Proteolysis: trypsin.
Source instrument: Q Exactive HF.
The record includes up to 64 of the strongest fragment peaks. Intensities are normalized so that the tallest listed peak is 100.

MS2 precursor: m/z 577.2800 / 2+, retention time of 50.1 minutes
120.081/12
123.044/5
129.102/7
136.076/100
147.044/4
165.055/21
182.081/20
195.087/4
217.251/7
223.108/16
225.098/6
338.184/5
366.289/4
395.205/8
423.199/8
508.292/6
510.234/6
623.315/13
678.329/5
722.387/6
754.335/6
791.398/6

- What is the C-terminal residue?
  Y, that is, tyrosine.

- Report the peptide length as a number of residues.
  A total of 10 residues.

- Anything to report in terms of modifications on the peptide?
  Nope.

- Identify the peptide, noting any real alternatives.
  {"ISHGLDVSYY": "99%"}

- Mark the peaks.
  136.076 imm. Y, 182.081 y1, 195.087 int(HG), 225.098 int(SH), 338.184 b3, 395.205 b4, 423.199 int(HGLD), 508.292 b5, 623.315 b6, 722.387 b7, 791.398 b8-H2O

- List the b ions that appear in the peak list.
  b3, b4, b5, b6 and b7.

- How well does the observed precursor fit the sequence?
  Using the theoretical m/z of 577.2798, one obtains an error of +0.3 ppm.

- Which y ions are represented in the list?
  y1.